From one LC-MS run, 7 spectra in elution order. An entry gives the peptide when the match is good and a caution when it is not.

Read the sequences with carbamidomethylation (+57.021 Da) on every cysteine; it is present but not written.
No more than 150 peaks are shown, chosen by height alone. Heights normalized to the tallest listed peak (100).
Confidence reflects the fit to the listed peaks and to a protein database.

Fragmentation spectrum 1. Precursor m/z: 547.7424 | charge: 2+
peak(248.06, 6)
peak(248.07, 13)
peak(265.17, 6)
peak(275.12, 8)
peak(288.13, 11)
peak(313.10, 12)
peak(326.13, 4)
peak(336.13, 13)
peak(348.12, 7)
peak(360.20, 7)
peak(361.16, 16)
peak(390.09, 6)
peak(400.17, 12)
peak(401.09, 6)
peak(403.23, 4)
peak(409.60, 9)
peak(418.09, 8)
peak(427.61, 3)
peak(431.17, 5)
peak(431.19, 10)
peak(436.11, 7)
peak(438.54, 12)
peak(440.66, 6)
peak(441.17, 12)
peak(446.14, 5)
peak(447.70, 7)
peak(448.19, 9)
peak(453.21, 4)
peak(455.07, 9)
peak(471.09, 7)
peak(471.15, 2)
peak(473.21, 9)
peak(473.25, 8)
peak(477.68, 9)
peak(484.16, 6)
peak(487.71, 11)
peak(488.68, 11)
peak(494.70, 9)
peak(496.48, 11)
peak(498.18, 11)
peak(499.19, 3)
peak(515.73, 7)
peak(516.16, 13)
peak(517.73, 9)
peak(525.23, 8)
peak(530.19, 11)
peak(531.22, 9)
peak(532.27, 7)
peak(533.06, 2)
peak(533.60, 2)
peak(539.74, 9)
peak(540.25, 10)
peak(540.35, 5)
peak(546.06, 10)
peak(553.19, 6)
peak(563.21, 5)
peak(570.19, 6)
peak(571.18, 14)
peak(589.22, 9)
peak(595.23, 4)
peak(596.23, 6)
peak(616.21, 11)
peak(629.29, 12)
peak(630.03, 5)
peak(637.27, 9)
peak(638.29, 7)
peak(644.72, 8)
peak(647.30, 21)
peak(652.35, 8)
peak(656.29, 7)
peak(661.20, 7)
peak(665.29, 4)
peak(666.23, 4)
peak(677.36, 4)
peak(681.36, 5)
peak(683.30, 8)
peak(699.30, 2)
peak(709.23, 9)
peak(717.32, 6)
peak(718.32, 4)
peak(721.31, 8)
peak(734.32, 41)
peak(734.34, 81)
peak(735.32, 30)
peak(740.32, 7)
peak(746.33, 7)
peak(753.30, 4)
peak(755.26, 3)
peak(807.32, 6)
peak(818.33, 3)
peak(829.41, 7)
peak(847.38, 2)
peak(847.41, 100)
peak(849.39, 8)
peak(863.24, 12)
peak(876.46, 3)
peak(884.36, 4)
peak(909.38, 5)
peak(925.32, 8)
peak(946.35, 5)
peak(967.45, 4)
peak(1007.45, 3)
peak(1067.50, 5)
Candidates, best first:
#1 SCLSDENAAK (confidence 99%)
Monoisotopic mass: 1093.4710 Da; Precursor error: -0.7 ppm; Bonds covered: 6 of 9; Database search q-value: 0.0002; Protein match: Thiol:disulfide interchange protein dsbA (CCNA_00379, A0A0H3C562)
Peak labels:
847.41	y8
734.34	y7
647.30	y6
361.16	b3
248.07	b2
629.29	y6-18
448.19	b4
829.41	y8-18
532.27	y5
717.32	y7-17
563.21	b5
718.32	y7-17+i
403.23	y4
1007.45	y9

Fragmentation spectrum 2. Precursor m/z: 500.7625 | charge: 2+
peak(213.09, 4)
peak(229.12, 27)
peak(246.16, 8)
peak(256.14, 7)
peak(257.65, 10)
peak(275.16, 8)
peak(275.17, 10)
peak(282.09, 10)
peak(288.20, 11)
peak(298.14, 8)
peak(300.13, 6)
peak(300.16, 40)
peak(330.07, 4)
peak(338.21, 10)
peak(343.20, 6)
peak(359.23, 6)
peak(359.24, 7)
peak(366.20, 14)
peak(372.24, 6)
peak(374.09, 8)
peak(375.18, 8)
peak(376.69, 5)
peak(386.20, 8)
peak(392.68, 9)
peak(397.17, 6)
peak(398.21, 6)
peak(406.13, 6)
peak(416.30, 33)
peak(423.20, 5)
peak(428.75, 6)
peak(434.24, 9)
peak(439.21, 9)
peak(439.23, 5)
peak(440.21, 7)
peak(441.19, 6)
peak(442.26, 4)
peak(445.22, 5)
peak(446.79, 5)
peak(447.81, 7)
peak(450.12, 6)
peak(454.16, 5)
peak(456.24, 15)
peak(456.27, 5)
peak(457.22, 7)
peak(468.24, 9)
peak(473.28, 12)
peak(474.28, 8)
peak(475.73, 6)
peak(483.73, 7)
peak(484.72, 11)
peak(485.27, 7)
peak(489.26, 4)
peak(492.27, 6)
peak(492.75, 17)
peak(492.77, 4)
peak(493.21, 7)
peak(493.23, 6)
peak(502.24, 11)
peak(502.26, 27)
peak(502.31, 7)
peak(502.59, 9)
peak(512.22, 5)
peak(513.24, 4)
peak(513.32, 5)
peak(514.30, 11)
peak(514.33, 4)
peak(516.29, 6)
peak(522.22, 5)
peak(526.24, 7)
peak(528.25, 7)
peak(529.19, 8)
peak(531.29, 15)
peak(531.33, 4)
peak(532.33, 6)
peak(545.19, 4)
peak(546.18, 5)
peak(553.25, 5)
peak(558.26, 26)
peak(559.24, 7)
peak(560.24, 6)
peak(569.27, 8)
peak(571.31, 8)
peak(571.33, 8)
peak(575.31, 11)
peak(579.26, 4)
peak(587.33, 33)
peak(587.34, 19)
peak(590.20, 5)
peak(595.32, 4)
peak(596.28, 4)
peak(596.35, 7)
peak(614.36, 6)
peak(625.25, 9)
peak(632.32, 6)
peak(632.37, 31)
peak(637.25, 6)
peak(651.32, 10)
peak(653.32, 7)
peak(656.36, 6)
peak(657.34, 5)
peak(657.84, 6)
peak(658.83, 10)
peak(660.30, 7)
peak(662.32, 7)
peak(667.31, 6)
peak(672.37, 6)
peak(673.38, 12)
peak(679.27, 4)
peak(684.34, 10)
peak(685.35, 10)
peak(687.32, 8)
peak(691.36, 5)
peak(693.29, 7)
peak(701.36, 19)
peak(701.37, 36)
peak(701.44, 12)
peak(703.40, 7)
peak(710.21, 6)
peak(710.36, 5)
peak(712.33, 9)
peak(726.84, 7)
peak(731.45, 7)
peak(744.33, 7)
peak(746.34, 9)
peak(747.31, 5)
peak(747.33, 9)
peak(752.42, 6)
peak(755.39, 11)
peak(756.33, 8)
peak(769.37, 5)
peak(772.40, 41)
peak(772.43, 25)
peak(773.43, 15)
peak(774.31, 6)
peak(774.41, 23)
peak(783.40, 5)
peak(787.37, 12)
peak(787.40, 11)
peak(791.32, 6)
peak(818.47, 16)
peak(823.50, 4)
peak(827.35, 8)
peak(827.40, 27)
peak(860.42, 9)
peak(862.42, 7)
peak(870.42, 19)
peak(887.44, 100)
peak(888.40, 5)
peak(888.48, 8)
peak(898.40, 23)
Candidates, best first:
#1 LDANNNIAR (confidence 99%)
Monoisotopic mass: 999.5098 Da; Precursor error: +0.7 ppm; Bonds covered: 7 of 8; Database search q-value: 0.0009; Protein match: TonB-dependent receptor (CCNA_03248, A0A0H3CB68)
Peak labels:
887.44	y8
772.40	y7
300.16	b3
701.37	y6
587.33	y5
229.12	b2
870.42	y8-17
473.28	y4
755.39	y7-17
684.34	y6-17
625.25	b6-17
246.16	y2
359.24	y3
528.25	b5
397.17	b4-17
300.13	int(ANN)
456.27	y4-17

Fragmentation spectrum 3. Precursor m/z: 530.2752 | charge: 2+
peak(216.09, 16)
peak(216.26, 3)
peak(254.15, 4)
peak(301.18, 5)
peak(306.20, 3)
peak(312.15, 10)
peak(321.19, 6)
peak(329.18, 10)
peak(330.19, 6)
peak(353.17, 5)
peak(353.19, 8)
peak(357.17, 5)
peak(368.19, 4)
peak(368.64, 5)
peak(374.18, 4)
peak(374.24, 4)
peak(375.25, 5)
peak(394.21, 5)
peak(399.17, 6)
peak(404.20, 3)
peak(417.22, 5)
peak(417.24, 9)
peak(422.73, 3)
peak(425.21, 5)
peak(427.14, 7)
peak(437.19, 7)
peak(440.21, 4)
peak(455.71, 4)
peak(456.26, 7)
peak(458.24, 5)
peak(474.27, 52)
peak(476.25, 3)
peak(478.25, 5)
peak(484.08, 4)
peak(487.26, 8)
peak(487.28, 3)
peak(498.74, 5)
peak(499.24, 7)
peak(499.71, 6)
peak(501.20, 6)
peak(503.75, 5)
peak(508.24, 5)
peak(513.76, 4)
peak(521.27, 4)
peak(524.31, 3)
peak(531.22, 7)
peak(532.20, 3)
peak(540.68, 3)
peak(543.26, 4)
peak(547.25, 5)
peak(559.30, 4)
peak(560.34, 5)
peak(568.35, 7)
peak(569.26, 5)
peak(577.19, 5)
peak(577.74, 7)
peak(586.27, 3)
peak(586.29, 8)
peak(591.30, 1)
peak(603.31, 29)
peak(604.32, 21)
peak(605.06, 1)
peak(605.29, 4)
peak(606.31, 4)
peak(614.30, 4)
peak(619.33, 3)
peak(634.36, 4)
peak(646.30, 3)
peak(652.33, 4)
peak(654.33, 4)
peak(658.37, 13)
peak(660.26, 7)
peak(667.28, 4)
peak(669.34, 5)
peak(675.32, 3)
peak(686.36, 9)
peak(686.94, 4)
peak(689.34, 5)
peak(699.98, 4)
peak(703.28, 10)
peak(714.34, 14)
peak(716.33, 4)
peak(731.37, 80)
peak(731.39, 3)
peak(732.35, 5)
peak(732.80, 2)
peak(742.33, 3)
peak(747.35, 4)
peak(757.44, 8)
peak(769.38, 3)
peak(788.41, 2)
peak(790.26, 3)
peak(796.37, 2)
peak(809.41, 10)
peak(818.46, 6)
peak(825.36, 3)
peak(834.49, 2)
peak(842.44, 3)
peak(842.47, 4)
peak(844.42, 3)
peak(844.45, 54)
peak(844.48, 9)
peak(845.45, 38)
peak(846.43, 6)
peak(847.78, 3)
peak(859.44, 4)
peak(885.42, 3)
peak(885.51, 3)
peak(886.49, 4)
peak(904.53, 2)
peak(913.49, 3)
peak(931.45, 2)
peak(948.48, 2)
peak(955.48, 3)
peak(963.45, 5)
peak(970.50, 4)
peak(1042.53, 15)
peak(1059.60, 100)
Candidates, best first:
#1 SQLQEGEIR (confidence 99%)
Monoisotopic mass: 1058.5356 Da; Precursor error: +0.2 ppm; Bonds covered: 6 of 8; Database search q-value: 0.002; Protein match: 30S ribosomal protein S1 (CCNA_03702, A0A0H3CCW5)
Peak labels:
731.37	y6
844.45	y7
474.27	y4
845.45	y7+i
603.31	y5
604.32	y5+i
216.09	b2
714.34	y6-17
329.18	b3
312.15	b3-17
417.24	y3
499.24	int(QLQE)
456.26	y4-18
301.18	a3
478.25	y8-17(2+)
569.26	b5-17
357.17	y6-18(2+)
521.27	p-18(2+)
440.21	b4-17
586.27	b5
885.42	b8
422.73	y7(2+)
955.48	y8-17

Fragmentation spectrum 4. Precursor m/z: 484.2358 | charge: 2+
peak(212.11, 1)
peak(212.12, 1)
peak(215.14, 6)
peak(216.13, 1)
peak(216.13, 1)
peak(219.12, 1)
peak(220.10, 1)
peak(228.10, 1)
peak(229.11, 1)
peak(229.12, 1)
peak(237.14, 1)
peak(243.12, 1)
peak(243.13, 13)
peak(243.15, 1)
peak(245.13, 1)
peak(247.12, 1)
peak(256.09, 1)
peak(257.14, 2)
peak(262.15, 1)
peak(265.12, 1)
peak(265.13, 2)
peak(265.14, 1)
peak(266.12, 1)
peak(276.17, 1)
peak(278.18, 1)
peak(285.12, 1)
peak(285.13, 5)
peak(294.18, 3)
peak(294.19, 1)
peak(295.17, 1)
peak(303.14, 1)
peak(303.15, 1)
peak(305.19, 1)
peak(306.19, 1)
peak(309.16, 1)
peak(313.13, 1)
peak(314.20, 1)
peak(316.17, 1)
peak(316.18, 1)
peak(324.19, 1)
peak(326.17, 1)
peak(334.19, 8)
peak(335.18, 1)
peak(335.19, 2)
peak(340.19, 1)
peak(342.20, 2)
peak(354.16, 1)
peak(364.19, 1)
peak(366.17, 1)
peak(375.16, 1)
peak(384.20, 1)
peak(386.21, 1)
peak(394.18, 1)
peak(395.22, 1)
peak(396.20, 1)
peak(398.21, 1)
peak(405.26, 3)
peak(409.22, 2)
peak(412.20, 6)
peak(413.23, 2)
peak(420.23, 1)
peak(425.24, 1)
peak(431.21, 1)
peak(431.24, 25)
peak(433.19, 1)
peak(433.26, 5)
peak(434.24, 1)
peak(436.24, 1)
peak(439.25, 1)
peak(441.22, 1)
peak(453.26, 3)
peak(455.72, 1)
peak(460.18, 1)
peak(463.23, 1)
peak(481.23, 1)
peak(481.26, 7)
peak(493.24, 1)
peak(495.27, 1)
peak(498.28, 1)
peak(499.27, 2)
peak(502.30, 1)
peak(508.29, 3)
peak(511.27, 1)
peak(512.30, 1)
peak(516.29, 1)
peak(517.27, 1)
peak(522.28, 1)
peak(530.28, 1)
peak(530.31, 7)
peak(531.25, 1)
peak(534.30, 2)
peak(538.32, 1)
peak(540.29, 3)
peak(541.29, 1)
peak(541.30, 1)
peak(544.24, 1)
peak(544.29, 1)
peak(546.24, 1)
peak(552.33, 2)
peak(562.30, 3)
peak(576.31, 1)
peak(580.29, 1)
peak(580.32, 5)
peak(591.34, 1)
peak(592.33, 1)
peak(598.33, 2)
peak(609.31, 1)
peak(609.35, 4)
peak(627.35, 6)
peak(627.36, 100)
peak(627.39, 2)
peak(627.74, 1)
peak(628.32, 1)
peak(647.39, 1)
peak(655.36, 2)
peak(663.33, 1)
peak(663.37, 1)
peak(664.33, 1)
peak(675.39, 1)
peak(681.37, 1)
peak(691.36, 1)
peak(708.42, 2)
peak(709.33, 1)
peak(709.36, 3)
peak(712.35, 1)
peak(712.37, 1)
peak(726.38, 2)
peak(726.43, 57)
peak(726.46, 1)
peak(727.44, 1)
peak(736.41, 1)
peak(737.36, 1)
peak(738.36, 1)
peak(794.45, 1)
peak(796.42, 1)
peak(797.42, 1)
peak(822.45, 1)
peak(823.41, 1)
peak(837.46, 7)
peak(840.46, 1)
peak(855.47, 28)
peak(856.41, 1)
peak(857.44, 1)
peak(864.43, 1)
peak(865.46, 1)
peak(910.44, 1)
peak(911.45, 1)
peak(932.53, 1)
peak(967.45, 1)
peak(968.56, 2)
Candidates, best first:
#1 GDT(-h2o)GFVFSR (confidence 20%)
#2 GD(-h2o)TGFVFSR (confidence 15%)
#3 another sequence or form (confidence 65%)
Too few site-determining ions to place the modification firmly.
Peak labels (first sequence):
508.29	y4
409.22	y3
655.36	y5
712.37	y6
910.44	y8
911.45	y8+i
455.72	y8(2+)
245.13	y2-17
460.18	b5
262.15	y2
256.09	b3
398.21	y7(2+)
228.10	a3

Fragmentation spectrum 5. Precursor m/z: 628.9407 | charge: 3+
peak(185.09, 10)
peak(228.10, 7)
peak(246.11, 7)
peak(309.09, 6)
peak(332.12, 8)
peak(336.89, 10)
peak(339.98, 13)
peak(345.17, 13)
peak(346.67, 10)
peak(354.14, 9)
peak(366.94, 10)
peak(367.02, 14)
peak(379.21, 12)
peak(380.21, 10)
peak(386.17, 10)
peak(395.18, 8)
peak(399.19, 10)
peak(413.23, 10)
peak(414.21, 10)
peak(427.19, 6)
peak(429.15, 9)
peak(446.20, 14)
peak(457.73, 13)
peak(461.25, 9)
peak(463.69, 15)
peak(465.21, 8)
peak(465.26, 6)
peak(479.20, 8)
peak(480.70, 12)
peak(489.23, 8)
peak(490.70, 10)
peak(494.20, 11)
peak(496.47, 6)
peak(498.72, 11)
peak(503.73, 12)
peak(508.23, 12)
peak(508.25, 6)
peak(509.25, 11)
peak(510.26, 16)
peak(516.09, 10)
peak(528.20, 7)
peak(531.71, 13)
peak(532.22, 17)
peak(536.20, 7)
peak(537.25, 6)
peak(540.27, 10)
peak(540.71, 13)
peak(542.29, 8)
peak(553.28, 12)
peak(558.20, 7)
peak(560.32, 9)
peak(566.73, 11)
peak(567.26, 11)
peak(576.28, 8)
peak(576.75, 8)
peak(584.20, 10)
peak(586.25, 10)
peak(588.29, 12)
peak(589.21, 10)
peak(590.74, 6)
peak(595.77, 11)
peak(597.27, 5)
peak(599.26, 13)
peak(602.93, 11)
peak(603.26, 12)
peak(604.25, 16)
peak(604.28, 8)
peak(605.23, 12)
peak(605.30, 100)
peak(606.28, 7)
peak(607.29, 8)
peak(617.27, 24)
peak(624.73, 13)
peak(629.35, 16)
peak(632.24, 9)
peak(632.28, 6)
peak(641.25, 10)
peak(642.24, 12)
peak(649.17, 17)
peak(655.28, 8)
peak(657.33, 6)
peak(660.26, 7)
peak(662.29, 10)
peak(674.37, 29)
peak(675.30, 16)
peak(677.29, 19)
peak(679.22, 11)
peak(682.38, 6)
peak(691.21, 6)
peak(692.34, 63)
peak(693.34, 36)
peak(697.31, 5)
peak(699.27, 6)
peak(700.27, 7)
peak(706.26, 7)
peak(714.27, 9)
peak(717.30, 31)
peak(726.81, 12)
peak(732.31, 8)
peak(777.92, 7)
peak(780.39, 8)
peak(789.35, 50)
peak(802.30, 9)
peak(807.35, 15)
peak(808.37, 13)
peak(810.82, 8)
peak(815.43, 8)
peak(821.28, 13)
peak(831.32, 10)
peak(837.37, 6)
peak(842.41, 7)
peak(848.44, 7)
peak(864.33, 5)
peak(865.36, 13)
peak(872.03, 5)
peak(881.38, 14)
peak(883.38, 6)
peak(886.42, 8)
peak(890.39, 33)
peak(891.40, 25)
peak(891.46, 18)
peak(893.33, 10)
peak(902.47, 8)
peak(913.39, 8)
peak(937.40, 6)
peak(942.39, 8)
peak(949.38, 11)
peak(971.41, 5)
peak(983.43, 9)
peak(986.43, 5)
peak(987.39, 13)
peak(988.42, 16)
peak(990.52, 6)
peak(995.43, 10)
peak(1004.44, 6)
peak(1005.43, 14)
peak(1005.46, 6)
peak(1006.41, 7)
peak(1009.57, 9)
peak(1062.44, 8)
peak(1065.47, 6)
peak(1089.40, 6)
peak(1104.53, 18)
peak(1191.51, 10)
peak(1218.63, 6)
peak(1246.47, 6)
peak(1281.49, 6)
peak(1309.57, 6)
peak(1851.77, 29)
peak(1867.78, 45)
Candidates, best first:
#1 GKNDFDGFNTD(-h2o)SPEFGR (confidence 75%)
#2 GKNDFDGFNT(-h2o)DSPEFGR (confidence 15%)
Too few site-determining ions to place the modification firmly.
Protein match: Vitamin B12 receptor (CCNA_01826, A0A0H3C7I0)
Peak labels (first sequence):
605.30	y5
692.34	y6
789.35	y7
693.34	y6+i
890.39	y8
717.30	b7-17
677.29	b6
675.30	y6-17
881.38	b8
726.81	y13-18(2+)
379.21	y3
588.29	y5-17
494.20	y9-17(2+)
567.26	y10-18(2+)
595.77	y11-18(2+)
386.17	y7-18(2+)
995.43	b9
346.67	y6(2+)
662.29	y12(2+)
1191.51	y11-17
632.24	b12-17(2+)
395.18	y7(2+)
660.26	b6-17
246.11	y4-17(2+)
508.25	y4
1004.44	y9
986.43	y9-18

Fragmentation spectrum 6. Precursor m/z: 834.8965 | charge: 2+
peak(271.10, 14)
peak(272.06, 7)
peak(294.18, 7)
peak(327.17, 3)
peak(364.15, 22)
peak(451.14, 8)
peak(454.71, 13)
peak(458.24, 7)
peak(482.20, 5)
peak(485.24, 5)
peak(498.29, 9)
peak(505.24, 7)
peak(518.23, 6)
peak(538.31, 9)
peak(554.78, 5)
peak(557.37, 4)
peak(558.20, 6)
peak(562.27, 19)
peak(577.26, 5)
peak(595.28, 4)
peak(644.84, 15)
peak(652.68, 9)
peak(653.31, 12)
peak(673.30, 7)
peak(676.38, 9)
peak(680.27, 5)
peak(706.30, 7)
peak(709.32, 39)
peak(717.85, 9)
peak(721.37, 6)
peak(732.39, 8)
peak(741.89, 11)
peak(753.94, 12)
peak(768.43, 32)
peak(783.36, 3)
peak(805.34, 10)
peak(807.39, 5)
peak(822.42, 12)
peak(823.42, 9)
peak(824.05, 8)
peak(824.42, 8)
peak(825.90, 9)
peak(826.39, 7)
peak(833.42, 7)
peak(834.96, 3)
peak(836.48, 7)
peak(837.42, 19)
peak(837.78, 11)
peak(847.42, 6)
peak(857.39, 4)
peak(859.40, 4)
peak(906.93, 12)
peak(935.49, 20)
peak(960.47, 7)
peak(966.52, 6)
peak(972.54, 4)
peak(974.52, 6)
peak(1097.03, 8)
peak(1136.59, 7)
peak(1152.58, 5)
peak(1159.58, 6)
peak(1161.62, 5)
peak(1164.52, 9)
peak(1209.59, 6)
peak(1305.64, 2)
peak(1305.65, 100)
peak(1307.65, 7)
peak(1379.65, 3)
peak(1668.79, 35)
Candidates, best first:
#1 SFEPGDTLLFGNESR (confidence 99%)
Monoisotopic mass: 1667.7791 Da; Precursor error: -0.4 ppm; Bonds covered: 8 of 14; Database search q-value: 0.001; Protein match: tRNA (cytidine(34)-2'-O)-methyltransferase (trmL, A0A0H3C4U6)
Peak labels:
1305.65	y12
709.32	y6
1668.79	p
364.15	b3
935.49	y8
562.27	y5
822.42	y7
823.42	y7+i
717.85	y13(2+)
825.90	p-18(2+)
824.42	y7+2i
826.39	p-17(2+)
505.24	y4
960.47	b9
518.23	b5

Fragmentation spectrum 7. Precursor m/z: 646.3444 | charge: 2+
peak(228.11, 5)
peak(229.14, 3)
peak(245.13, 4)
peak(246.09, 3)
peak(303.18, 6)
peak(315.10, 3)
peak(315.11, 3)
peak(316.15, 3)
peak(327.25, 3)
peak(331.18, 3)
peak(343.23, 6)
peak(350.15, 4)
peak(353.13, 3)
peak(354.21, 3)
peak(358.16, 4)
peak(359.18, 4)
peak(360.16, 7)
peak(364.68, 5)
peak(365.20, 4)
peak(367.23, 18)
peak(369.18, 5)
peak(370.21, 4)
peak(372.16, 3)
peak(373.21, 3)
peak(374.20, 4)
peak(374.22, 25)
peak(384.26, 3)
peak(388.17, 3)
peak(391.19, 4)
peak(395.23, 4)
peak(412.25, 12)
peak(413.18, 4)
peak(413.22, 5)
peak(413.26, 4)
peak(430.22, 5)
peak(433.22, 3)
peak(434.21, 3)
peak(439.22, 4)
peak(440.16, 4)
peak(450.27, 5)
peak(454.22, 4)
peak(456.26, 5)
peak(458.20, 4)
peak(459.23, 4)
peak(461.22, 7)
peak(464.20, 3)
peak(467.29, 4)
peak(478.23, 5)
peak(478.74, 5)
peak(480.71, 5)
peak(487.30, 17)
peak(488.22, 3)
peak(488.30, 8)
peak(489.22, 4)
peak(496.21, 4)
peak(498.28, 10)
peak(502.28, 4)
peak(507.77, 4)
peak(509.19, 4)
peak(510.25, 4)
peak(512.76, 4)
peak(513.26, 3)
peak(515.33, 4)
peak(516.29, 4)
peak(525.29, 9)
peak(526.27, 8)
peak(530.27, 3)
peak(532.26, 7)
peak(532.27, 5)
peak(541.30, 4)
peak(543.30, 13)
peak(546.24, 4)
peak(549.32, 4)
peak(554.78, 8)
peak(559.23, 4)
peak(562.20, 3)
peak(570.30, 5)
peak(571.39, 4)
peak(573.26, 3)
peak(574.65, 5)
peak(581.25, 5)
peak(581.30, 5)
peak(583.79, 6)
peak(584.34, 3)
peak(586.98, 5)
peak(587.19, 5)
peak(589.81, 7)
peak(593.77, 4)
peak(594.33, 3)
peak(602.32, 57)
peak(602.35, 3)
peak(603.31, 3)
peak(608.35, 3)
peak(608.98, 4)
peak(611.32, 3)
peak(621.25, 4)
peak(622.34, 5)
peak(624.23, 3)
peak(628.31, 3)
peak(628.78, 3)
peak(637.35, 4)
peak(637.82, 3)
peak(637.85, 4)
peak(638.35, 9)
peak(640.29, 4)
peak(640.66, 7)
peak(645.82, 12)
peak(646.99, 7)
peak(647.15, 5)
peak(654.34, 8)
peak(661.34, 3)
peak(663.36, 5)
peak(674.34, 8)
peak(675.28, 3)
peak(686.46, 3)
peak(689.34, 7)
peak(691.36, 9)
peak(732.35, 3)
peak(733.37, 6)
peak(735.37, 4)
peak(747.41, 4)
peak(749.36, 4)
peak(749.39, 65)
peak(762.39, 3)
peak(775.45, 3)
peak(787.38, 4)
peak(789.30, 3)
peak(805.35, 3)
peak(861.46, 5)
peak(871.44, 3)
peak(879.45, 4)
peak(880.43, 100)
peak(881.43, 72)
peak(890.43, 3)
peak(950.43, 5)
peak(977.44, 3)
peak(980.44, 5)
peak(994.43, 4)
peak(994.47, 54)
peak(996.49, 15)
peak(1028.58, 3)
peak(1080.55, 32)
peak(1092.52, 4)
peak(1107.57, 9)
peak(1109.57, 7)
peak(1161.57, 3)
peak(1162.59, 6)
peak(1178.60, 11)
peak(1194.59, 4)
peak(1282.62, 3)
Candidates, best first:
#1 LALNMFDIAQR (confidence 99%)
Monoisotopic mass: 1290.6754 Da; Precursor error: -0.9 ppm; Bonds covered: 9 of 10; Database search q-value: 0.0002; Protein match: Ferrous iron transport protein B (CCNA_00749, A0A0H3C5G5)
Peak labels:
880.43	y7
881.43	y7+i
749.39	y6
602.32	y5
994.47	y8
374.22	y3
487.30	y4
543.30	b5
412.25	b4
1178.60	y10
1107.57	y9
525.29	b5-18
488.30	y4+i
526.27	b5-17
589.81	y10(2+)
303.18	y2
581.30	y10-17(2+)
359.18	int(LNM)
413.26	b4+i
787.38	b7-18
489.22	y8-17(2+)
395.23	b4-17
637.85	p-18(2+)+i
637.35	p-18(2+)
246.09	int(NM)
384.26	a4
637.82	p-17(2+)
977.44	y8-17
1161.57	y10-17

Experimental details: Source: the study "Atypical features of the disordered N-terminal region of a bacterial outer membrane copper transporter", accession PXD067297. The sample under study is from Caulobacter vibrioides NA1000. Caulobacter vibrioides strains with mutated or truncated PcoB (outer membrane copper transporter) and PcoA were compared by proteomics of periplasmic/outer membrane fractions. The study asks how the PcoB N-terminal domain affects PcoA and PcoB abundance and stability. Recorded for this sample: strain: NA1000; medium: PYE. The sample was digested using trypsin. The measurements were made on timsTOF Pro.